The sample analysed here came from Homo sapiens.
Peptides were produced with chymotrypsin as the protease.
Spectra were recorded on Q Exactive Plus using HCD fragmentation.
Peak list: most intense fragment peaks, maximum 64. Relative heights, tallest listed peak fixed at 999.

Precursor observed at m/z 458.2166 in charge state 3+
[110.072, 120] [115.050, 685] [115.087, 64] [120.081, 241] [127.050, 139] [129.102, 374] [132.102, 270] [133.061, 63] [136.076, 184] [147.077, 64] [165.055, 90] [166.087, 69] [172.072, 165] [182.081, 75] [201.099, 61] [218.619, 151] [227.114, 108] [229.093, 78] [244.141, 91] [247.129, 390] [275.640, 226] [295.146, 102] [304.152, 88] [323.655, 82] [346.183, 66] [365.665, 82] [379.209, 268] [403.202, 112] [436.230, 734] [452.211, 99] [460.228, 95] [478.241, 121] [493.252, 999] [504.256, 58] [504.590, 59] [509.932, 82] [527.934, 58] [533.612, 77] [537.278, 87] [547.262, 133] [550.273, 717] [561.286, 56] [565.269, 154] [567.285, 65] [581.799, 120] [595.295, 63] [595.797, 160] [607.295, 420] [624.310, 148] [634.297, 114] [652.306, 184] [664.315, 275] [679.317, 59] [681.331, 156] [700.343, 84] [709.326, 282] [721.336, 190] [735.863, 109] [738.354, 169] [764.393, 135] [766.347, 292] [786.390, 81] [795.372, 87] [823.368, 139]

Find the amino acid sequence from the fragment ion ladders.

The precursor has m/z 458.2166 and charge 3+, which gives a neutral mass of 1371.628 Da.

y series | from C-terminus | start H2O + H+ (19.018):
y1 166.087: +147.069 = F
y3 379.209: +213.122 = possibly G + R, or N + V (order not shown)
y4 436.230: +57.021 = G
y5 493.252: +57.022 = G
y6 550.273: +57.021 = G
y7 607.295: +57.022 = G
y8 664.315: +57.020 = G
y9 721.336: +57.021 = G
MH+ - last y ion: 651.30 = unidentified residues

b ladder from the N-terminus, baseline proton = 1.007:
b2 244.141: +243.134 = possibly D + K, or R + S (order not shown)
b4 478.241: +234.100 = possibly A + Y, or F + S, or H + P (order not shown)
b5 565.269: +87.028 = S
b6 652.306: +87.037 = S
b7 709.326: +57.020 = G
b8 766.347: +57.021 = G
b9 823.368: +57.021 = G

From these steps alone: (243.134 Da)(234.100 Da)SSGGGGGG(213.122 Da)F.

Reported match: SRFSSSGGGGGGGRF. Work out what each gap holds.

243.134 Da is SR, whose residues add up to 243.133.
234.100 Da is FS, whose residues add up to 234.100.
213.122 Da is GR, whose residues add up to 213.123.
Calculated mass 1371.628 Da; observed 1371.628 Da.

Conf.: secure
Fragment matches:
166.09	y1 +F
379.21	y3 +GR
436.23	y4 +G
218.62	y4(2+)
493.25	y5 +G
247.13	y5(2+)
550.27	y6 +G
275.64	y6(2+)
607.30	y7 +G
304.15	y7(2+)
664.32	y8 +G
721.34	y9 +G
244.14	b2 +SR
478.24	b4 +FS
565.27	b5 +S
652.31	b6 +S
709.33	b7 +G
766.35	b8 +G
823.37	b9 +G
227.11	b2-NH3
460.23	b4-H2O
547.26	b5-H2O
634.30	b6-H2O
537.28	a5
624.31	a6
681.33	a7
738.35	a8
795.37	a9
452.21	parent-H2O(3+)
115.05	GG internal
172.07	GGG internal
229.09	GGGG internal
120.08	imm. F